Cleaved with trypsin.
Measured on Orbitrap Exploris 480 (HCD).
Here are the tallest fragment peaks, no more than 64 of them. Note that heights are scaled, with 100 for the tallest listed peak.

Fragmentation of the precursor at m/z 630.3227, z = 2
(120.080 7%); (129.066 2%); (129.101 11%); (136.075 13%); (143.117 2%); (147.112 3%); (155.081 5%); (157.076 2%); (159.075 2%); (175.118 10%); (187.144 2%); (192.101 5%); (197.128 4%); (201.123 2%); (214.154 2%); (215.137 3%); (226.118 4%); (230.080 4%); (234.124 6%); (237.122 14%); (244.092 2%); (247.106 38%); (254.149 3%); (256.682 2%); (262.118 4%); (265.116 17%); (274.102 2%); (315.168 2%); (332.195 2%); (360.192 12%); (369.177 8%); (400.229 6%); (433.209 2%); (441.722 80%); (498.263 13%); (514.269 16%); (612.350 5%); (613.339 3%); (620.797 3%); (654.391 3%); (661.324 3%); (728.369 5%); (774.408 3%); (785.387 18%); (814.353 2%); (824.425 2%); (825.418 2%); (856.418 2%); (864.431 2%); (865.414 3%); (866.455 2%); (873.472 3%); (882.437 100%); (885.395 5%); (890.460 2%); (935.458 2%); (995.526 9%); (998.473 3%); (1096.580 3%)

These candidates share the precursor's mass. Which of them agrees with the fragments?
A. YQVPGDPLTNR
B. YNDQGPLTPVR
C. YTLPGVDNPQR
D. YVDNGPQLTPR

Candidate C. b and y ions matched to peaks: 2 for A, 2 for B, 11 for C and 2 for D.

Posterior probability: 0.99
Matched peaks:
Y immonium 136.075
int. PG 155.081
y1 175.118
int. TL-CO 187.144
int. TL-H2O 197.128
int. TL 215.137
int. PQ 226.118
a2 237.122
b2-H2O 247.106
int. PGV 254.149
b2 265.116
b3-H2O 360.192
int. PGVD 369.177
y3 400.229
y8-NH3 2+ 433.209
y8 2+ 441.722
y9 2+ 498.263
y4 514.269
b6-H2O 613.339
y6 728.369
y7 785.387
y8-H2O 864.431
y8-NH3 865.414
y8 882.437
y9 995.526
y10 1096.580